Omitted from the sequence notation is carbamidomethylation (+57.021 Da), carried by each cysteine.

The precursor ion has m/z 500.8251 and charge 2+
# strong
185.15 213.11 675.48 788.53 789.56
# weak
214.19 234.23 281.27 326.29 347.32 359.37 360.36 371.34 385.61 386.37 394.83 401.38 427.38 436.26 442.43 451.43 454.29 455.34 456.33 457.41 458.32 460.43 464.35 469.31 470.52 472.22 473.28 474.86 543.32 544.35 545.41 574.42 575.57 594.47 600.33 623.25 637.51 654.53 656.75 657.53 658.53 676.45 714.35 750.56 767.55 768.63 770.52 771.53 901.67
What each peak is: 234.23 y2 | 347.32 y3 | 574.42 y5 | 675.48 y6 | 788.53 y7 | 394.83 y7²⁺ | 901.67 y8 | 451.43 y8²⁺ | 213.11 b2 | 326.29 b3 | 427.38 b4 | 767.55 b7 | 657.53 y6-H2O | 770.52 y7-H2O | 750.56 b7-NH3 | 185.15 a2 | 575.57 y5 isotope | 658.53 y6-H2O isotope | 676.45 y6 isotope | 768.63 b7 isotope | 789.56 y7 isotope
Possible identities:
  VILTNILSK (99%)
Modified residues: none
Monoisotopic mass: 999.6328 Da
Precursor mass error: +2.8 ppm
Cleavages seen: 6 of 8
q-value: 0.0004
Source protein: PTS EIIB type-2 domain-containing protein (mhp572, Q5ZZY5)
Protein positions: 69-77
Measured neutral mass: 999.636 Da
Cleavage: one end was not made by the enzyme
Order not fixed by the main ion series: N5-I6, S8-K9

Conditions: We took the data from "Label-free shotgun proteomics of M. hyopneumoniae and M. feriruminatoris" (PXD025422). The study covers Mesomycoplasma hyopneumoniae 232 and Mycoplasma feriruminatoris. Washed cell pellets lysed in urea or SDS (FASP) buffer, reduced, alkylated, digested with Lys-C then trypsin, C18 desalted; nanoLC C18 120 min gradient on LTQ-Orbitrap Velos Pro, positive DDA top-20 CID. Sample details: strain: 232; material: cells; medium: Hayflick medium without glucose with 0.5% sodium pyruvate; time: 48 h growth. Digestion of the proteins employed trypsin. Spectra were acquired by CID fragmentation; the instrument was LTQ Orbitrap Velos. The fragment scans are low resolution (about ±0.5 m/z).